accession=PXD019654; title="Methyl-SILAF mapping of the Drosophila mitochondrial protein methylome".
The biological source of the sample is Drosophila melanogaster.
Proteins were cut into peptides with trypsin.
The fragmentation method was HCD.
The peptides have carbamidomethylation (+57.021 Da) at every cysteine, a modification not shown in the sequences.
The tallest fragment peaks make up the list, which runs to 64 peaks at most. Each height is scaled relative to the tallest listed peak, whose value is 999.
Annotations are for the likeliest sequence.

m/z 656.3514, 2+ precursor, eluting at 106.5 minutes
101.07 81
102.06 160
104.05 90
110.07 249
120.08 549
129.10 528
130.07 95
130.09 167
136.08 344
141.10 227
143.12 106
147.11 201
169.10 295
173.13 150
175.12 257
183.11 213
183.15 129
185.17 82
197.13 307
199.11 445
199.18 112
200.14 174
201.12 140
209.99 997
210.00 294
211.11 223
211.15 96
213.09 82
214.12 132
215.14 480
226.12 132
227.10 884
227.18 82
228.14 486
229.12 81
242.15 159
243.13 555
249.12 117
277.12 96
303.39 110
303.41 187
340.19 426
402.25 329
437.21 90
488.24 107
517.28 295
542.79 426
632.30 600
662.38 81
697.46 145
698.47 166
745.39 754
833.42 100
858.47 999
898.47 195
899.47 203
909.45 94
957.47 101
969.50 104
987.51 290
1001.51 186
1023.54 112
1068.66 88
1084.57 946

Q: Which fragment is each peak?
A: y1 175.12; y3 402.25; y4 517.28; y5 632.30; y6 745.39; y7 858.47; y8 987.51; y9 1084.57; y9++ 542.79; b2 228.14; b9 1023.54; y8-H2O 969.50; b2-NH3 211.11; b4-NH3 437.21; a2 200.14; int(PEL) 340.19; immonium E 102.06

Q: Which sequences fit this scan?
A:
  LNPELLDDLNR (0.99)